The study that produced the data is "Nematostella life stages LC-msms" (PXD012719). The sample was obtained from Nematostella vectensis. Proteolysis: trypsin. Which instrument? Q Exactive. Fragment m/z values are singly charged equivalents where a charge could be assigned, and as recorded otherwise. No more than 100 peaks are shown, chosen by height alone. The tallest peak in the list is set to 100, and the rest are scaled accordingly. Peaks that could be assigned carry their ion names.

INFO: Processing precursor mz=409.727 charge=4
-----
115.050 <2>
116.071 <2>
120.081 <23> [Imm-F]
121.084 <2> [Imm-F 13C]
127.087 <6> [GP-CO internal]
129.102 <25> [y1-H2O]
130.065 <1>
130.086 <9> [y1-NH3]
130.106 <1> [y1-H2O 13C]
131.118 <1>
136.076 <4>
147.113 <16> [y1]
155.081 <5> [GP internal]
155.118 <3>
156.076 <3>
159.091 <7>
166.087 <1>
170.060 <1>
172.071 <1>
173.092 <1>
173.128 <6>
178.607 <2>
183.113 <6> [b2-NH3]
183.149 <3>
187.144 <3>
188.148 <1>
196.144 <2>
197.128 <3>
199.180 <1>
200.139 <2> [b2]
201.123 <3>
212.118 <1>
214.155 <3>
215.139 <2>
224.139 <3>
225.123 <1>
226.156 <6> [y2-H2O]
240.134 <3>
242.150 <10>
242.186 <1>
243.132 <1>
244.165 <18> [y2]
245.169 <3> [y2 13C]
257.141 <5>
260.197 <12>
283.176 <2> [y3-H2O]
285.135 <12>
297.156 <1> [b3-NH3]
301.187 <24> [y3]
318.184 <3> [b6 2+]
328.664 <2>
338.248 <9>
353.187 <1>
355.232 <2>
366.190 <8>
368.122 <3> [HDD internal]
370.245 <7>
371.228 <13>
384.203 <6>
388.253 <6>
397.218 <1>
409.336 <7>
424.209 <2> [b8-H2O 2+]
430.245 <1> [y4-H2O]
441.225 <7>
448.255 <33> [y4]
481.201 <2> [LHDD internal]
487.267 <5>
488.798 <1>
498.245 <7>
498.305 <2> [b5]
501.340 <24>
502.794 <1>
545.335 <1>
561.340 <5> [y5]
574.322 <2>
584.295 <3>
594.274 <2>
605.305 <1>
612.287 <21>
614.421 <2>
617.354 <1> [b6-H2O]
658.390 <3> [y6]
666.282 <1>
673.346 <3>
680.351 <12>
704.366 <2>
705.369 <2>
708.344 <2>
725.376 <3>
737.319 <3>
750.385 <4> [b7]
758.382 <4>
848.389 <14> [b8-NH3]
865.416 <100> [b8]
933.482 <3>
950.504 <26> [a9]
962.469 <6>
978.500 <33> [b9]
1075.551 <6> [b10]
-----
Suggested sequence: KANALHDDLPLFGPK
Confidence in the match: 99%
Modifications: none
Elemental formula: C75H118N20O21
Theoretical neutral mass: 1634.8780 Da
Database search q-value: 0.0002
Protein's organism: Nematostella vectensis
Measured neutral mass: 1634.879 Da
Order not shown by the fragments: K1-A2, N3-L5